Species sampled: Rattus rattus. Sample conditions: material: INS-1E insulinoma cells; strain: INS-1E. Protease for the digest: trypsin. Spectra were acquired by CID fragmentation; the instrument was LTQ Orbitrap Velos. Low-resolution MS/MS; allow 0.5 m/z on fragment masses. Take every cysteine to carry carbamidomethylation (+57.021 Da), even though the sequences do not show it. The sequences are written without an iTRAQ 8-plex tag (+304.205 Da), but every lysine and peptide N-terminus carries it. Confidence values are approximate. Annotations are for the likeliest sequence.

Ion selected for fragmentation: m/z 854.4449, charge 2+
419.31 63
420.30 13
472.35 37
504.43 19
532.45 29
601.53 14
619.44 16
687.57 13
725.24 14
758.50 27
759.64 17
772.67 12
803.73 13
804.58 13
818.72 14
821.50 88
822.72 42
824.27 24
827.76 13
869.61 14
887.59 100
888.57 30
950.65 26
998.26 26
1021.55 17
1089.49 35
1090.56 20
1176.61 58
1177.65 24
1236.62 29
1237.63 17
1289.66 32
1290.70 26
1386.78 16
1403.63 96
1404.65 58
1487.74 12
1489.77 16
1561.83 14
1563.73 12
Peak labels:
- y4, 472.35
- y6, 687.57
- y7, 758.50
- y8, 887.59
- y10, 1089.49
- y11, 1176.61
- y12, 1289.66
- b1, 419.31
- b2, 532.45
- b3, 619.44
- b5, 821.50
- b6, 950.65
- b7, 1021.55
- b9, 1236.62
- b3-H2O, 601.53
- b5-NH3, 804.58
- a2, 504.43
- b1+i, 420.30
- y7+i, 759.64
- y8+i, 888.57
- y10+i, 1090.56
- y11+i, 1177.65
- b9+i, 1237.63
- y12+i, 1290.70
Candidate: NLSSDEATNPISR (confident)
PTMs: only the fixed ones | Error: +0.6 ppm | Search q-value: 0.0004 | Measured neutral mass: 1706.875 Da